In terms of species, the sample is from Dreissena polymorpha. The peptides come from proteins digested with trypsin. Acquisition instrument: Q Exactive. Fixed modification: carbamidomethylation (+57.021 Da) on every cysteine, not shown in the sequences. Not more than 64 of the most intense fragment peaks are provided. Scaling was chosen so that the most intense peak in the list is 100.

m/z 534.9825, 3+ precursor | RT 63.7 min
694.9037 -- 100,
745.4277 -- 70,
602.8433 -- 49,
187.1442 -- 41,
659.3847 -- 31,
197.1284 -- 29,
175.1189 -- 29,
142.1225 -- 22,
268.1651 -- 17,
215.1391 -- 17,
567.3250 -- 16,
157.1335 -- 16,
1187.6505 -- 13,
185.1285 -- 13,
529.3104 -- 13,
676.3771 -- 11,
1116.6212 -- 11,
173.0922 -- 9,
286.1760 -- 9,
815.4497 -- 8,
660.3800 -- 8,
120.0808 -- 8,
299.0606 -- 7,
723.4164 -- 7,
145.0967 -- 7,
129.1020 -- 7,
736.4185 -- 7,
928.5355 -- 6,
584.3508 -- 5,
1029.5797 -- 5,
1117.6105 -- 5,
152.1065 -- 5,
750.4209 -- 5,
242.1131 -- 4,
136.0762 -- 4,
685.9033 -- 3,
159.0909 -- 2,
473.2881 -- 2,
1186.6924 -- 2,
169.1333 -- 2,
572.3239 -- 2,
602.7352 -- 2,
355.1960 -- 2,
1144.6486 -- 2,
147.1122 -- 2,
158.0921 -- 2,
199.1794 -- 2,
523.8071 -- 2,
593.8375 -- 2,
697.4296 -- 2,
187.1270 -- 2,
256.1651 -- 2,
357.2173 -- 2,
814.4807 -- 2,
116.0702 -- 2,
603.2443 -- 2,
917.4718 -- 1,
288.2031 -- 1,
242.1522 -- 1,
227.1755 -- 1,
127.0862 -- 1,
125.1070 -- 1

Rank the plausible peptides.
ITAIASTIRFPGSLR
Probability: 0.99

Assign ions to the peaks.
175.1189 is y1+ +R, 288.2031 is y2+ +L, 529.3104 is y5+ +PGS, 676.3771 is y6+ +F, 473.2881 is y8++ +IR, 523.8071 is y9++ +T, 567.3250 is y10++ +S, 602.8433 is y11++ +A, 659.3847 is y12++ +I, 694.9037 is y13++ +A, 745.4277 is y14++ +T, 215.1391 is b2+ +IT, 286.1760 is b3+ +A, 158.0921 is y1-NH3+, 815.4497 is y7-NH3+, 928.5355 is y8-NH3+, 1029.5797 is y9-NH3+, 1116.6212 is y10-NH3+, 1187.6505 is y11-NH3+, 593.8375 is y11-H2O++, 685.9033 is y13-H2O++, 736.4185 is y14-H2O++, 197.1284 is b2-H2O+, 268.1651 is b3-H2O+, 187.1442 is a2+, 145.0967 is internal TA-CO, 157.1335 is internal AI-CO, 173.0922 is internal TA, 185.1285 is internal AI, 242.1131 is internal PGS, 256.1651 is internal AIA, 355.1960 is internal PGSL, 120.0808 is imm. F

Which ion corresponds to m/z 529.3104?
That peak, m/z 529.3104, is y5+: the last 5 residues (PGSLR), charge 1+.

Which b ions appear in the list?
b2 and b3.